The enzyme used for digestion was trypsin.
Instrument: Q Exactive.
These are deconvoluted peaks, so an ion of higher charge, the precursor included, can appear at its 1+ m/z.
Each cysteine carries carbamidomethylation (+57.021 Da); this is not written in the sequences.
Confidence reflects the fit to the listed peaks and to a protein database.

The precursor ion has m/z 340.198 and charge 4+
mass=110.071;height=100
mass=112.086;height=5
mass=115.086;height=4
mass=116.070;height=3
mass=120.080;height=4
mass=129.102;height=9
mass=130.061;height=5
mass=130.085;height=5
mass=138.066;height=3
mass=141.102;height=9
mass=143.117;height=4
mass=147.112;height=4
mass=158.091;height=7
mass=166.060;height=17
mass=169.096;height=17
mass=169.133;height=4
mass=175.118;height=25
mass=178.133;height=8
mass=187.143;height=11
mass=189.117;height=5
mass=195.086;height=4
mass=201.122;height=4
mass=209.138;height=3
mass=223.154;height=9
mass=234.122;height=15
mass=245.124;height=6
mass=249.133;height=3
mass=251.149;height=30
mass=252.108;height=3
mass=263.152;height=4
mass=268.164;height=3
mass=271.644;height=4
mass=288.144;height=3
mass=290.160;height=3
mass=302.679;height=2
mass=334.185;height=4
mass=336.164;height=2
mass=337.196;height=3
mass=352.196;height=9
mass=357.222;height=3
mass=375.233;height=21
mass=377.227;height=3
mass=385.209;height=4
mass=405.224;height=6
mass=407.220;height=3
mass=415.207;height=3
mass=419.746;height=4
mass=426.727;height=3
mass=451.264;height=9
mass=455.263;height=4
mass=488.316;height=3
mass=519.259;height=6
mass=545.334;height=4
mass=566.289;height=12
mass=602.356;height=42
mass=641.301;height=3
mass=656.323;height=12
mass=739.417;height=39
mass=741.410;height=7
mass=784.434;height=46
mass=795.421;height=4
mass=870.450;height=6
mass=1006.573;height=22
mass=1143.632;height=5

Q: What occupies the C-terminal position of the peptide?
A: Arginine (R).

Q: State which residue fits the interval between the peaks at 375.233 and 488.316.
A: The observed gap, 113.083, agrees with the residue mass of leucine or isoleucine (L/I), 113.084.

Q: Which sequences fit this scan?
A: TLHPAVHGGILSR
Match probability: 99%
Close rivals: n/a

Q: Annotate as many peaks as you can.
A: 110.071 = imm. H, 112.086 = imm. R-NH3, 141.102 = internal PA-CO, 158.091 = y1-NH3, 169.096 = internal PA, 175.118 = y1, 187.143 = a2, 195.086 = internal HG, 201.122 = internal LS, 223.154 = internal LH-CO, 245.124 = y2-NH3, 251.149 = internal LH, 252.108 = internal HGG, 268.164 = internal PAV, 334.185 = b3-H2O, 352.196 = b3, 357.222 = y3-H2O, 375.233 = y3, 405.224 = internal HPAV, 407.220 = b8++, 419.746 = y8++, 426.727 = b9-H2O++, 455.263 = y9++, 488.316 = y4, 545.334 = y5, 602.356 = y6, 739.417 = y7, 795.421 = b8-H2O, 870.450 = b9, 1006.573 = y10, 1143.632 = y11

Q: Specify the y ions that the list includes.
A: y1, y3, y4, y5, y6, y7, y8, y9, y10 and y11.

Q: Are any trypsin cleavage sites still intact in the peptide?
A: Count: 0.

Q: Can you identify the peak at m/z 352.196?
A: The peak at m/z 352.196 belongs to b3, i.e. the first 3 residues (TLH), charge 1+.

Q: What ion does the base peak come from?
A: Peak at m/z 110.071, assigned imm. H: the immonium ion of histidine.